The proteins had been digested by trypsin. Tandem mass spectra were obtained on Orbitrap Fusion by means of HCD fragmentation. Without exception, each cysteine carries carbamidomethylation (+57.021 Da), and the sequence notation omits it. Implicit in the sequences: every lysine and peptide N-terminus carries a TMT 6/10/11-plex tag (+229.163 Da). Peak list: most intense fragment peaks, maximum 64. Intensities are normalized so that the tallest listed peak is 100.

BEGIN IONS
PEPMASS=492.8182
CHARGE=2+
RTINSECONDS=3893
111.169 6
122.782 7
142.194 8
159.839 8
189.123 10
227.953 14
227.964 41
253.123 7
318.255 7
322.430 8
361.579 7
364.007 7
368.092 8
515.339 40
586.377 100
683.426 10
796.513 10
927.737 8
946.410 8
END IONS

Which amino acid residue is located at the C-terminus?
A, alanine.

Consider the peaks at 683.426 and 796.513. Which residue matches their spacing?
Observed 113.087, residue mass 113.084, matched to leucine or isoleucine (L/I).

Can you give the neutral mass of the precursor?
Subtract 1.00728 from the m/z and multiply the result by 2: 983.622 Da.

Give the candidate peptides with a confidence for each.
TLAAPIVA
P(correct): 0.98

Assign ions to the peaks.
189.123 y(2), 515.339 b(3), 586.377 b(4), 683.426 b(5), 796.513 b(6)

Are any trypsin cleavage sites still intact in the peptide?
Count: 0.

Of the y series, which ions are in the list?
y2.